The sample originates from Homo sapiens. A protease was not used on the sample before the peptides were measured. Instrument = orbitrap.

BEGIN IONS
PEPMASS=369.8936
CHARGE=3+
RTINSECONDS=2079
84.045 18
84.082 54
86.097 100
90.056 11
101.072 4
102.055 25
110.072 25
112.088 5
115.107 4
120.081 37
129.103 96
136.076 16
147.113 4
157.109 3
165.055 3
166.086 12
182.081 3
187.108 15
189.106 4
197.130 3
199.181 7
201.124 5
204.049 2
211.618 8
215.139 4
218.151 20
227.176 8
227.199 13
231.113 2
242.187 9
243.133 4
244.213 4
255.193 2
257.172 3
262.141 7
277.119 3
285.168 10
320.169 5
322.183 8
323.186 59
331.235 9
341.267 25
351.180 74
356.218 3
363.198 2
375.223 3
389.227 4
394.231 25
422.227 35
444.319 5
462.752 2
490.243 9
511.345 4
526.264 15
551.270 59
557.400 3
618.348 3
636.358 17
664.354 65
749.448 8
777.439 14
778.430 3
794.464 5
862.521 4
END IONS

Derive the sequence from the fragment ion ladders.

Charge 3+ and m/z 369.8936 put the neutral mass of the precursor at 1106.659 Da.

Series: y; read from: C-terminus; start: water plus a proton (19.018):
y1 90.056: +71.038 = A
y2 218.151: +128.095 = K
y3 331.235: +113.084 = L/I
y4 444.319: +113.084 = L/I
y5 557.400: +113.081 = L/I
Step from the final y ion to the whole peptide (MH+): 550.27 = a gap of unknown composition

b series, reading in from the N-terminus, initial value a proton (1.007):
b2 285.168: +284.161 = a gap consistent with Q + R
b3 422.227: +137.059 = H
b4 551.270: +129.043 = E
b5 664.354: +113.084 = L/I
b6 777.439: +113.085 = L/I
Between the last b ion and the whole peptide (MH+ - H2O): 312.22 = possibly R + R

Together the steps give (284.161 Da)HELLLKA, with each open stretch written as its mass. L stands for leucine or isoleucine, which have the same mass.

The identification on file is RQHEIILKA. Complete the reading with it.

284.161 Da is RQ, whose residues add up to 284.160.
Total: 1106.656 Da calculated, 1106.659 Da from the precursor.

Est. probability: 99%
Fragment assignments: 84.045 (E-H2O immonium) | 84.082 (K-NH3 immonium) | 86.097 (L/I immonium) | 90.056 (y1) | 101.072 (Q immonium) | 102.055 (E immonium) | 110.072 (H immonium) | 112.088 (R-NH3 immonium) | 201.124 (y2-NH3) | 211.618 (b3++) | 218.151 (y2) | 257.172 (a2) | 285.168 (b2) | 331.235 (y3) | 356.218 (internal-EII) | 389.227 (b6++) | 394.231 (a3) | 422.227 (b3) | 444.319 (y4) | 551.270 (b4) | 557.400 (y5) | 636.358 (a5) | 664.354 (b5) | 749.448 (a6) | 777.439 (b6)